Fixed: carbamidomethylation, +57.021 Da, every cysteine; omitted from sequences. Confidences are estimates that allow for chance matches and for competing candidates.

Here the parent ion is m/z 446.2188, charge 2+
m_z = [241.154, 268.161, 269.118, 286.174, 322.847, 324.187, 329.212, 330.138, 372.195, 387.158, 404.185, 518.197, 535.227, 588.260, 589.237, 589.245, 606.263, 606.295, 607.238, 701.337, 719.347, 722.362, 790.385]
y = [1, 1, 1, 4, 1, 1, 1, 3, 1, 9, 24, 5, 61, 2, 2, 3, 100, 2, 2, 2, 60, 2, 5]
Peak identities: 404.185 y4 | 535.227 y5 | 606.263 y6 | 719.347 y7 | 790.385 y8 | 286.174 b3 | 330.138 y3-NH3 | 387.158 y4-NH3 | 518.197 y5-NH3 | 589.237 y6-NH3 | 701.337 y7-H2O | 268.161 b3-H2O
Peptide matches:
1) TALAMGGDR [confident, 99%]
Mods: none
Formula: C35H62N12O13S
Calculated monoisotopic mass: 890.4280 Da
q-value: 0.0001
Organism: Caulobacter vibrioides
Neutral mass: 890.423 Da

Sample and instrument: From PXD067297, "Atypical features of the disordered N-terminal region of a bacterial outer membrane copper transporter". Species: Caulobacter vibrioides NA1000. Sample conditions: strain: NA1000; medium: PYE. The digestion used trypsin. MS/MS acquired on timsTOF Pro.